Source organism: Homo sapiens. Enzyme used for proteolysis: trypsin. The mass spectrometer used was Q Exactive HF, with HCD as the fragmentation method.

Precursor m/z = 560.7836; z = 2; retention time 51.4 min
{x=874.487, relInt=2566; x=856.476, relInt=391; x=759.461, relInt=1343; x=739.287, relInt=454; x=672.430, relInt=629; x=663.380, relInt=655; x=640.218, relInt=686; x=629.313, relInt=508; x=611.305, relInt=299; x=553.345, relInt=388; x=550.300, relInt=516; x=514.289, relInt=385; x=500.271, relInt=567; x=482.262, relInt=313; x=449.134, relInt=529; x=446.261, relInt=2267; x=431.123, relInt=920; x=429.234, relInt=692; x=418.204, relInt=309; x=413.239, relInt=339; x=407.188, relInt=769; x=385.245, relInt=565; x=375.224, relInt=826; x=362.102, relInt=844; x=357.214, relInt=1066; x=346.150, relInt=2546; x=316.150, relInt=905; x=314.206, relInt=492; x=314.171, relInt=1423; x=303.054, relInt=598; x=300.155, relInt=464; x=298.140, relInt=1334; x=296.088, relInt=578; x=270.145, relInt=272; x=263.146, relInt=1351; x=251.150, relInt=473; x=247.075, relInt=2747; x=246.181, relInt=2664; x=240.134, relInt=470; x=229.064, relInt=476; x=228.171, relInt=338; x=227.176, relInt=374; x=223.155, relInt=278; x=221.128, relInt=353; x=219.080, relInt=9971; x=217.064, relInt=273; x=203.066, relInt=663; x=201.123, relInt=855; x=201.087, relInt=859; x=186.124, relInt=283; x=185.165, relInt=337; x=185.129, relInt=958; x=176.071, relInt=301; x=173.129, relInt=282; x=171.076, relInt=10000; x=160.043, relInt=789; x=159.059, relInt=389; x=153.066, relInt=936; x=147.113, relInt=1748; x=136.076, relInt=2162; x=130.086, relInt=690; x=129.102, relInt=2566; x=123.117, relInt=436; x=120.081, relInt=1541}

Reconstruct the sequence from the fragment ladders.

The neutral mass is 1119.553 Da for the 2+ precursor at m/z 560.7836.

Start at 19.018 (water plus a proton) and follow the y series from the C-terminus:
y1 147.113: +128.095 = K
y2 246.181: +99.068 = V
y3 375.224: +129.043 = E
y4 446.261: +71.037 = A
y6 672.430: +226.169 = tentatively L/I + L/I
y7 759.461: +87.031 = S
y8 874.487: +115.026 = D
From the last y ion to the whole peptide (MH+): 246.07 = a gap that could be D + M

b ladder as read from the N-terminus, with a proton (1.007) as the base:
b2 247.075: +246.068 = a gap that could be D + M
b3 362.102: +115.027 = D
b4 449.134: +87.032 = S

These steps get as far as {246.068}DS{226.169}AEVK, leaving the gaps open.

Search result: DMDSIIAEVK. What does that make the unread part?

Gap 246.068 -> DM (246.067)
Gap 226.169 -> II (226.168)
Its calculated mass is 1119.548 Da, and the precursor gives 1119.553.

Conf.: very high
Peak labels: 129.102 (y1-H2O), 130.086 (y1-NH3), 147.113 (y1), 173.129 (int(SI-CO)), 185.129 (int(IA)), 201.087 (int(AE)), 201.123 (int(SI)), 203.066 (int(DS)), 219.080 (a2), 227.176 (int(II)), 228.171 (y2-H2O), 229.064 (b2-H2O), 246.181 (y2), 247.075 (b2), 298.140 (int(DSI-H2O)), 300.155 (int(AEV)), 314.171 (int(IAE)), 314.206 (int(SII)), 316.150 (int(DSI)), 357.214 (y3-H2O), 362.102 (b3), 375.224 (y3), 385.245 (int(SIIA)), 413.239 (int(IAEV)), 429.234 (y4-NH3), 431.123 (b4-H2O), 446.261 (y4), 449.134 (b4), 672.430 (y6), 759.461 (y7), 856.476 (y8-H2O), 874.487 (y8)